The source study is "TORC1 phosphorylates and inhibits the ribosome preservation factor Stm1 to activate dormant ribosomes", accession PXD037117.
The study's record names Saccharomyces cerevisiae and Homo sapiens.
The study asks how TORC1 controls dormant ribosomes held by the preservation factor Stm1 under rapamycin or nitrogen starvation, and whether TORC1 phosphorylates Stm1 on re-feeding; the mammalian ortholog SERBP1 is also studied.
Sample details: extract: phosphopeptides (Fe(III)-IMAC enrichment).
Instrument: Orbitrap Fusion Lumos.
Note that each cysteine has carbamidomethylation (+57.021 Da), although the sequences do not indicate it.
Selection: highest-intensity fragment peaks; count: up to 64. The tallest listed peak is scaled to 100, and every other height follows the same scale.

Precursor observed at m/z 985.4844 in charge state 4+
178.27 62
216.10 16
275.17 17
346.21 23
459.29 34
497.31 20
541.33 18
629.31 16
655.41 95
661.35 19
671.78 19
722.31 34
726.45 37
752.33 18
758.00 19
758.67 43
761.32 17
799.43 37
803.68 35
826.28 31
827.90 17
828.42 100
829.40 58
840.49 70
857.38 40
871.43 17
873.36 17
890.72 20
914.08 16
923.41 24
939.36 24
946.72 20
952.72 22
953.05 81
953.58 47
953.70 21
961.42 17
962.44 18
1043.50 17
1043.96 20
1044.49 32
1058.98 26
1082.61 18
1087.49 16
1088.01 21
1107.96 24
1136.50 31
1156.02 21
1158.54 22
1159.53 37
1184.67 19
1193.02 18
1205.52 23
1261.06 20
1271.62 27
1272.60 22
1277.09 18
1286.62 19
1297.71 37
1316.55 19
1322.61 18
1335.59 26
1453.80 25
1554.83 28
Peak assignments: none
Candidates: no reliable match
Neutral mass: 3937.908 Da